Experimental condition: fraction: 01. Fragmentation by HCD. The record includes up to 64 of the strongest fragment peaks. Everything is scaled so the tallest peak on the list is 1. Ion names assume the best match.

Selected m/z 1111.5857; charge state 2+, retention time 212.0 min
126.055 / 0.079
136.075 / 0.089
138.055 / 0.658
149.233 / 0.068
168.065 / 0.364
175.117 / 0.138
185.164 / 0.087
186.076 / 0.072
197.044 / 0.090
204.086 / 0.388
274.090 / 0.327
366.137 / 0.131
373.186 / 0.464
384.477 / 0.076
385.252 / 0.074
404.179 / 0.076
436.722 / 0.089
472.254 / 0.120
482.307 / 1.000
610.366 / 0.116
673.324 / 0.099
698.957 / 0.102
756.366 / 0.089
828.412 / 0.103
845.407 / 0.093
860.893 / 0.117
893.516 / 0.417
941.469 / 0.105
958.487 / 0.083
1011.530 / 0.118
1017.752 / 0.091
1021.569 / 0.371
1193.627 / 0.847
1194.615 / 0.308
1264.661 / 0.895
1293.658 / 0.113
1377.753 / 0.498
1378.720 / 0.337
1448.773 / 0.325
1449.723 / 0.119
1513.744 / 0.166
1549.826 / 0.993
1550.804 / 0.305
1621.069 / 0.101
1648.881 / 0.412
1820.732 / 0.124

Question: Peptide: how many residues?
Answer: A total of 21 residues.

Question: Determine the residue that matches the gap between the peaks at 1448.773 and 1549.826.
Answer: The distance between the peaks is 101.053, which fits the residue mass of threonine (T), 101.048.

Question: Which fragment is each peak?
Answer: y1 (175.117), y3 (385.252), y4 (482.307), y5 (610.366), y8 (893.516), y9 (1021.569), y11 (1193.627), y12 (1264.661), y13 (1377.753), y14 (1448.773), y15 (1549.826), y16 (1648.881), b6 (673.324), b8 (845.407), b9 (958.487), b15 (1513.744), b7-H2O (756.366), b9-NH3 (941.469), b10-H2O (1011.530), internal PFQ (373.186), internal PFQV (472.254)

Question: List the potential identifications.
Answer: {"NSPFQVTALAGDQPSVQPPLR": 0.99}

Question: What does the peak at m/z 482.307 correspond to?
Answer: The peak at m/z 482.307 is the ion y4, which here means the last 4 residues (PPLR), charge 1+.

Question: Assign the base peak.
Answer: m/z 482.307 corresponds to y4, i.e. the last 4 residues (PPLR), charge 1+.

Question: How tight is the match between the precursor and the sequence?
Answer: The theoretical value, m/z 1111.5818, yields a relative error of +3.5 ppm.

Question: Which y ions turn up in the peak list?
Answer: y1, y3, y4, y5, y8, y9, y11, y12, y13, y14, y15 and y16.